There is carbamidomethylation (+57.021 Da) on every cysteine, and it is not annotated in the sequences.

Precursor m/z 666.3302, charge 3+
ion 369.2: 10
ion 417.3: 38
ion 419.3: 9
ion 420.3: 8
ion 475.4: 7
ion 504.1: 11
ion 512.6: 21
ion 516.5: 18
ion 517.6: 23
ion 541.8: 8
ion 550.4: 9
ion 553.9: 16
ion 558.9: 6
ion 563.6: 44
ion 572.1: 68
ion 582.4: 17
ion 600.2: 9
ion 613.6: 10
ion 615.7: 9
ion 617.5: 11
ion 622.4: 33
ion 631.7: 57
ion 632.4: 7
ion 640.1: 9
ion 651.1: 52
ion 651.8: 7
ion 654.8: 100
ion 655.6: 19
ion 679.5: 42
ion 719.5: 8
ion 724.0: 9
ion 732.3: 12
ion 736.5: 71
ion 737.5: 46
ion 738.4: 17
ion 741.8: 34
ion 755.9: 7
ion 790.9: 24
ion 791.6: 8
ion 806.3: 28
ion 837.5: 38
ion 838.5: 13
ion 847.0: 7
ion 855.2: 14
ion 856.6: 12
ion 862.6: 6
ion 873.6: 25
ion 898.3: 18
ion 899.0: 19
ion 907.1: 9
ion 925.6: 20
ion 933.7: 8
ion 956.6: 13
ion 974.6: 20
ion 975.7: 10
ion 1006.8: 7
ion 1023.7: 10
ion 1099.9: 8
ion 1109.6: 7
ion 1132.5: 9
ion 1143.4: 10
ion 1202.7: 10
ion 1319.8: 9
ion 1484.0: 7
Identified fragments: 417.3 y3 | 419.3 y7++ | 512.6 y8++ | 516.5 y4 | 553.9 y9-H2O++ | 572.1 b11-H2O++ | 582.4 b6-H2O | 622.4 b12-H2O++ | 631.7 b12++ | 651.1 b13-H2O++ | 679.5 y5 | 719.5 y6-NH3 | 736.5 y6 | 741.8 b14++ | 790.9 b15++ | 837.5 y7 | 838.5 y7 isotope | 855.2 b16++ | 856.6 b9-NH3 | 862.6 y15-H2O++ | 873.6 b9 | 898.3 y16-H2O++ | 907.1 y16++ | 933.7 y17-H2O++ | 956.6 b10-H2O | 974.6 b10 | 975.7 b10 isotope | 1023.7 y8
Candidate peptides:
1) IAANTESSVTWTGYVQNR 99%
Mods: none
Chemical formula: C86H133N25O30
Calculated mass: 1995.9650 Da
Error: +1.9 ppm
Explained intensity: 56%
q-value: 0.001
Specificity: one end was not made by the enzyme
Residues the ladder does not order: I1-A2, A3-V9, N17-R18

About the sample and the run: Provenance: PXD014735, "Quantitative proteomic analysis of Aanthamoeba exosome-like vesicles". The analysed material came from Acanthamoeba castellanii. Sample conditions: strain: ATCC 30010; material: extracellular vesicles from culture supernatant; medium: PYG medium (proteose peptone yeast extract glucose); extract: exosome-like vesicle protein, trypsin digest, desalted. The peptides result from digestion with trypsin. Spectra were acquired by CID fragmentation; the instrument was LTQ Orbitrap. MS2 resolution: low (0.5 m/z tolerance).